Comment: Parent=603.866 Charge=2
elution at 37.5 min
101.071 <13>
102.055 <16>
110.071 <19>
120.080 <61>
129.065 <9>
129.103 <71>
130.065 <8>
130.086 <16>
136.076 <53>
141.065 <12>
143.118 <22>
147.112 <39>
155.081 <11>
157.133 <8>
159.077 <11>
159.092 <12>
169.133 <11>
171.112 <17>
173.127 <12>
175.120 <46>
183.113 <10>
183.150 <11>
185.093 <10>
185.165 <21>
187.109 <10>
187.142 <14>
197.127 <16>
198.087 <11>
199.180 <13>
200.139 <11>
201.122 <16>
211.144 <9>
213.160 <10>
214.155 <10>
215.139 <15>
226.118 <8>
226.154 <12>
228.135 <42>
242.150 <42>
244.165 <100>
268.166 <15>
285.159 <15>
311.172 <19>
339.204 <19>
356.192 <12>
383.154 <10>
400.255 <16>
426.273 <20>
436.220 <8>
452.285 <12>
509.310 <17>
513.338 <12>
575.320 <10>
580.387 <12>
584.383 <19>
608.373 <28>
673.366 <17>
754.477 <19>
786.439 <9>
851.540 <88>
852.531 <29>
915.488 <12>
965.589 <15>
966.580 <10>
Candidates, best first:
1. AGINPGIAIGVPK	almost certain
Modified residues: none
Matched intensity: 45%
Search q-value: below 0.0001
Fragment ions:
mz,ion
101.071,a2
129.065,b2
129.103,y1-18
130.086,y1-17
147.112,y1
214.155,a3
226.154,y2-18
242.150,b3
244.165,y2
268.166,internal PGI
339.204,internal PGIA
356.192,b4
400.255,y4
426.273,y9^2
436.220,b5-17
452.285,internal PGIAI
509.310,internal PGIAIG
513.338,y5
584.383,y6
754.477,y8
851.540,y9
965.589,y10

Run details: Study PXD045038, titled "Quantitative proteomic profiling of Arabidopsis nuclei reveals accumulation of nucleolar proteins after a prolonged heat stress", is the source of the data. This sample is of Arabidopsis thaliana origin. Recorded for this sample: strain: Col-0; material: seedling nuclei; time: 15-day-old seedlings; medium: MS medium with 1% sucrose; extract: nuclear protein extract. enzyme=trypsin. Spectra were acquired on Q Exactive Plus.